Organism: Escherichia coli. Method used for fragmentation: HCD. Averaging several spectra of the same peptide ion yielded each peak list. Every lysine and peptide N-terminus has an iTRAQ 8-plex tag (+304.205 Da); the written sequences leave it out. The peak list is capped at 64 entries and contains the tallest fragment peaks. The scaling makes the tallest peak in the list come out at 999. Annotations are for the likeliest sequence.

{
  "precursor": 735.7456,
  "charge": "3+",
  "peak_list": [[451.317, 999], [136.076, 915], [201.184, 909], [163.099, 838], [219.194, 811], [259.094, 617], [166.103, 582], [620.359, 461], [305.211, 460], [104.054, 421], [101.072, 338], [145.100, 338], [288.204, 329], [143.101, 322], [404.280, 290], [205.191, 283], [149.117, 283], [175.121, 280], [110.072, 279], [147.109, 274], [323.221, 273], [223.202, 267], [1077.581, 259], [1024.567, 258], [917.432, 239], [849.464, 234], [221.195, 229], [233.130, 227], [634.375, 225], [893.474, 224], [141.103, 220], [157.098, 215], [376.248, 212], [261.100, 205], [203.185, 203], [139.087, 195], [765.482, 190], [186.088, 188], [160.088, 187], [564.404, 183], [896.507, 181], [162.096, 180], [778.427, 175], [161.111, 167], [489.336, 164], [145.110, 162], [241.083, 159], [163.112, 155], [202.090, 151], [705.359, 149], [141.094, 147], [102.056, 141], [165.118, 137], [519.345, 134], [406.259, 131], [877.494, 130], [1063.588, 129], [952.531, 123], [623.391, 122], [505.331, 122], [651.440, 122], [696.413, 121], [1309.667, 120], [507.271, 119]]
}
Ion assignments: 451.32 is y1+; 564.40 is y2+; 651.44 is y3+; 765.48 is y4+; 406.26 is b1+; 519.35 is b2+; 634.38 is b3+; 849.46 is b5+; 1077.58 is b7+; 1309.67 is b9-H2O+; 101.07 is Q immonium; 136.08 is Y immonium; 305.21 is intact tag
Best match: TIN(deam)SQLDYSLNSLK 99%
Modifications: deamidation on N3; Chemical formula: C83[13C]14H161N23[15N]2O32; Intensity explained: 24%; Bond coverage: 9 of 13; Source protein: Protein YdgA (ydgA, P77804); Taxon: Escherichia coli; Order not shown by the fragments: S4-Q5, L6-D7, Y8-L10